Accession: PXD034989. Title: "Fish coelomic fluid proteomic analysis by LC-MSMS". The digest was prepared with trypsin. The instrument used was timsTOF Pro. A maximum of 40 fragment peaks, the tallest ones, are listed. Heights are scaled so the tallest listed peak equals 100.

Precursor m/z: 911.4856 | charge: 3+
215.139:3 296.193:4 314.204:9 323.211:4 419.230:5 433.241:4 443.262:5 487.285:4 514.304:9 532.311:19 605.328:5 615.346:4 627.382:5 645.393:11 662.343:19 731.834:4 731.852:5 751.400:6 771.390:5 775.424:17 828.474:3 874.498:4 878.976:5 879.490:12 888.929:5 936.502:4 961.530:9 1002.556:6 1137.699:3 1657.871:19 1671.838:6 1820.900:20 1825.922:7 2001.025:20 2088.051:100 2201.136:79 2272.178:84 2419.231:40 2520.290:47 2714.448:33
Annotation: y21 2088.05 | y23 2272.18 | y22 2201.14 | y25 2520.29 | y24 2419.23 | y20 2001.03 | y8 662.34 | b5 532.31 | y17 1657.87 | y9 775.42 | b6 645.39 | y11 961.53 | b5-H2O 514.30 | b3 314.20 | y16++ 751.40 | y7 605.33 | int(FALS) 419.23 | y18++ 878.98 | b6-H2O 627.38 | b4-H2O 443.26 | int(LTFA) 433.24 | y10 874.50 | y19++ 936.50 | b3-H2O 296.19 | int(LT) 215.14
Best candidate: VLTFALSEDVRPQDTVSVIGGVAGSSK - confident, 99%
Calculated mass: 2731.4392 Da; Observed mass: 2731.435 Da; Order not fixed by the main ion series: V1-L2, P12-V16, G21-K27